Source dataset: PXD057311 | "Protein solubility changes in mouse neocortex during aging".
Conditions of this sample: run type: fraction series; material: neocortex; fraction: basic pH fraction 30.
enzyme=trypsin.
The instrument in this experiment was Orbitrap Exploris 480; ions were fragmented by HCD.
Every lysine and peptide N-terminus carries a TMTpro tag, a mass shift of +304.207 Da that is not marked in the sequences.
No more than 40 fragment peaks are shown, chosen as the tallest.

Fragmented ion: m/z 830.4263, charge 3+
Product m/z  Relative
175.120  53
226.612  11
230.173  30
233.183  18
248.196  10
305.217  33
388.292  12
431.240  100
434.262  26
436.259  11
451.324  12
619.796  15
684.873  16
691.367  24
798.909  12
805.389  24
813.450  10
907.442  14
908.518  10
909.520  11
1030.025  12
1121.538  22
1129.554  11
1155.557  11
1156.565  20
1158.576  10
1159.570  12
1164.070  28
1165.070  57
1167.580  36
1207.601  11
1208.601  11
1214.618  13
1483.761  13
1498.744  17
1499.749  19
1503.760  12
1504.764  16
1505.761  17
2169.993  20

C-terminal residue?
R = arginine.

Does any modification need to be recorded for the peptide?
No reportable modification.

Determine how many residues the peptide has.
17 residues in total.

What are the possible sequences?
* EQESEVDMKSATDNAAR, 0.99

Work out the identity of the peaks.
175.120 -> y1, 305.217 -> tag ion, 431.240 -> y4, 434.262 -> b1, 684.873 -> y10++, 691.367 -> b3, 805.389 -> y8, 907.442 -> b5, 1030.025 -> b13++, 1121.538 -> b7, 1483.761 -> y11

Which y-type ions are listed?
y1, y4, y8, y10 and y11.

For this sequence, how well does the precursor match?
The m/z calculates to 830.4193, so the error is +8.4 ppm.

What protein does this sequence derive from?
NADH dehydrogenase [ubiquinone] iron-sulfur protein 8, mitochondrial (Ndufs8, Q8K3J1), residues 43 to 59.